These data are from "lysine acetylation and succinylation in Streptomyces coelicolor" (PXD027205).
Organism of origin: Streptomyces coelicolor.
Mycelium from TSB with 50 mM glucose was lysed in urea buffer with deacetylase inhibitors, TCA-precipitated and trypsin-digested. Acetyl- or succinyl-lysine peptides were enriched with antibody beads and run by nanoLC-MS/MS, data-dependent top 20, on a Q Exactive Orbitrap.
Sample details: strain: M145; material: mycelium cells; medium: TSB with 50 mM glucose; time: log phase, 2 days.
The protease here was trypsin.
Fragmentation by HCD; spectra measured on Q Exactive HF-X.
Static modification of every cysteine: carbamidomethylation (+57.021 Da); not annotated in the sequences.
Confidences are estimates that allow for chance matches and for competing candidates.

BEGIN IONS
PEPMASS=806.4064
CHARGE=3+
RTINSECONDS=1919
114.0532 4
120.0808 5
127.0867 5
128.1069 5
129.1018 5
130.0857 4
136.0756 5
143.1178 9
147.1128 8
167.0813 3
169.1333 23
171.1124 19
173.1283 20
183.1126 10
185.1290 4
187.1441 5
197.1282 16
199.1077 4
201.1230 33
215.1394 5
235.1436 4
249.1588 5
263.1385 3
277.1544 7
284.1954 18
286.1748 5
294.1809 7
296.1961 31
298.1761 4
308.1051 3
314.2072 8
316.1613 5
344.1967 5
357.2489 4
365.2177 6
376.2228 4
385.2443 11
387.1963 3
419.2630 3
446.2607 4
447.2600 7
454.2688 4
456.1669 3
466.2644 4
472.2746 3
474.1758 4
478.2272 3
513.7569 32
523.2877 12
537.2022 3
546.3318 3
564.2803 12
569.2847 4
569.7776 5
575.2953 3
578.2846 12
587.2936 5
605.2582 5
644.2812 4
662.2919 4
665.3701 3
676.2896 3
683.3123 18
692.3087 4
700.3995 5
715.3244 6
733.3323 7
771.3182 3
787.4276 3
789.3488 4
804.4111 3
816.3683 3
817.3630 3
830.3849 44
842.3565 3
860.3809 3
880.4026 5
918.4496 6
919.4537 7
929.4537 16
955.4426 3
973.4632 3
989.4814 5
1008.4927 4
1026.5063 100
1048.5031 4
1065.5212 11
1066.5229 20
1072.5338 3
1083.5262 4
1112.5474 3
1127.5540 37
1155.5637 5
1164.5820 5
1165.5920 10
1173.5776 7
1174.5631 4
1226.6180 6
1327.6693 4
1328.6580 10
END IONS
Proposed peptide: VTIASGK[+43.0058]SSDTTVTPVFCGTAFK
Conf.: fairly confident
Modified residues: carbamylation on K7
Precursor mass error: +1.2 ppm
Cleavages seen: 19 of 22
Protein match: Elongation factor G 1 (fusA, P40173)
Position in protein: 254-276
Organism: Streptomyces coelicolor
Precursor neutral mass: 2416.197 Da
Stretches of unproven order: V1-T2, G6-K7, S9-D10
Ion assignments: 120.0808: imm(F), 129.1018: y1-H2O, 130.0857: y1-NH3, 147.1128: y1, 169.1333: int. PV-CO, 171.1124: int. TP-CO, 173.1283: a2, 183.1126: y3 2+, 185.1290: int. IA, 187.1441: int. TI-CO, 197.1282: int. PV, 199.1077: int. TP, 201.1230: b2, 215.1394: int. TI, 277.1544: y2-NH3, 286.1748: int. TIA, 294.1809: y2, 296.1961: b3-H2O, 298.1761: int. VTP, 308.1051: int. FC, 314.2072: b3, 316.1613: int. SGK[+43.0058], 344.1967: int. PVF, 357.2489: a4, 365.2177: y3, 385.2443: b4, 387.1963: int. ASGK[+43.0058], 454.2688: b5-H2O, 466.2644: y4, 472.2746: b5, 513.7569: y9 2+, 523.2877: y5, 564.2803: y10 2+, 587.2936: b12-H2O 2+, 662.2919: int. PVFCGT, 683.3123: y6, 700.3995: b7, 787.4276: b8, 830.3849: y7, 929.4537: y8, 973.4632: y18 2+, 989.4814: b10, 1008.4927: y9-H2O, 1026.5063: y9, 1072.5338: b11-H2O, 1127.5540: y10, 1173.5776: b12-H2O, 1174.5631: b12-NH3, 1226.6180: y11, 1327.6693: y12